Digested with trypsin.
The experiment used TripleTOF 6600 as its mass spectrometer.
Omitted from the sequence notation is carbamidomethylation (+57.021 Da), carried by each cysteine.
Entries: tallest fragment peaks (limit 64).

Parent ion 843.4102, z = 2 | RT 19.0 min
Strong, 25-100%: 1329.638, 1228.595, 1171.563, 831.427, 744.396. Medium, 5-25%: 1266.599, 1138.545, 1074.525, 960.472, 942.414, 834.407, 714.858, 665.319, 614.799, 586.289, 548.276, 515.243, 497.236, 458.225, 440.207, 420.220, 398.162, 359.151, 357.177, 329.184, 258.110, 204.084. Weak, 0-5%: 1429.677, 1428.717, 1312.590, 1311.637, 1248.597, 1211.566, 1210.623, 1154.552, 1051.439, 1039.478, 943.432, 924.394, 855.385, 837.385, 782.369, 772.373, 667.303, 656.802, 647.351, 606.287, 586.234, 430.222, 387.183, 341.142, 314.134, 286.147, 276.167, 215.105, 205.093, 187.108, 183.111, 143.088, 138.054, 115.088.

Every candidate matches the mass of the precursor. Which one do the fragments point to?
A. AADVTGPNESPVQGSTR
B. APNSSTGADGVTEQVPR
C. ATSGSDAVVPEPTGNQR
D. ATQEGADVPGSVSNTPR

It's A: AADVTGPNESPVQGSTR. b and y ion matches: 26 for A, 0 for B, 0 for C and 0 for D.

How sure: 99%
Ion assignments: 276.167 = y2+, 420.220 = y4+, 548.276 = y5+, 647.351 = y6+, 744.396 = y7+, 831.427 = y8+, 960.472 = y9+, 1074.525 = y10+, 1171.563 = y11+, 586.289 = y11++, 1228.595 = y12+, 614.799 = y12++, 1329.638 = y13+, 665.319 = y13++, 1428.717 = y14+, 714.858 = y14++, 772.373 = y15++, 258.110 = b3+, 357.177 = b4+, 458.225 = b5+, 515.243 = b6+, 855.385 = b9+, 942.414 = b10+, 1039.478 = b11+, 1138.545 = b12+, 1266.599 = b13+, 1154.552 = y11-NH3+, 1211.566 = y12-NH3+, 606.287 = y12-NH3++, 1311.637 = y13-H2O+, 656.802 = y13-NH3++, 440.207 = b5-H2O+, 497.236 = b6-H2O+, 837.385 = b9-H2O+, 924.394 = b10-H2O+, 1248.597 = b13-H2O+, 115.088 = a2+, 329.184 = a4+, 834.407 = p-H2O++, 187.108 = internal DV-CO, 215.105 = internal DV, 314.134 = internal ESP